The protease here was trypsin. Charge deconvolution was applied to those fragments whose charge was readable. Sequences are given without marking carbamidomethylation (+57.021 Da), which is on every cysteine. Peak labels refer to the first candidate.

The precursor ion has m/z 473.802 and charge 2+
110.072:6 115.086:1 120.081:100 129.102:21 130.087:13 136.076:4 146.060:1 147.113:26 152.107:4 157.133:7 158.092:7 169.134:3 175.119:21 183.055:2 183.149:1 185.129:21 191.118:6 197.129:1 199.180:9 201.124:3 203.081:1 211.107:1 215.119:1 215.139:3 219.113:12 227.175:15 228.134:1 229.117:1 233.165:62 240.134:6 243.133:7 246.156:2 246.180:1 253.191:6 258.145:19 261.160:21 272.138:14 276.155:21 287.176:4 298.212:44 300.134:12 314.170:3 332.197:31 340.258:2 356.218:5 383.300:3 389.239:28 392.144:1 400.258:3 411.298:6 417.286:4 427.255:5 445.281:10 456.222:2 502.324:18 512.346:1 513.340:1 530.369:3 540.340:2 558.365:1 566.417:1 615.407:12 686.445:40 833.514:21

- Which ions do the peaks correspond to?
  120.081 (immonium F), 129.102 (y_1-18), 130.087 (y_1-17), 147.113 (y_1), 157.133 (internal-AL-28), 185.129 (internal-AL), 191.118 (internal-FA-28), 199.180 (internal-LL-28), 215.139 (internal-LE-28), 219.113 (internal-FA), 227.175 (internal-LL), 233.165 (a_2), 243.133 (internal-LE), 258.145 (y_2-18), 261.160 (b_2), 276.155 (y_2), 298.212 (internal-ALL), 332.197 (b_3), 340.258 (internal-LLL), 356.218 (internal-LLE), 389.239 (y_3), 411.298 (internal-ALLL), 417.286 (a_4), 445.281 (b_4), 502.324 (y_4), 530.369 (a_5), 558.365 (b_5), 615.407 (y_5), 686.445 (y_6), 833.514 (y_7)

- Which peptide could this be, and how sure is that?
  IFALLLEK 0.99

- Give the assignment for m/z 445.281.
  That peak, m/z 445.281, is b_4: the first 4 residues (IFAL), charge 1+.

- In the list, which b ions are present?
  b2, b3, b4 and b5.

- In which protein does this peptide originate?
  SFRICE_004621 (SFRICE_004621, A0A2H1VSX8, Spodoptera frugiperda), residues 211 to 218; the same sequence is also encoded elsewhere (other genes: 1).

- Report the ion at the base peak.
  Assignment for m/z 120.081: immonium F, i.e. the immonium ion of phenylalanine.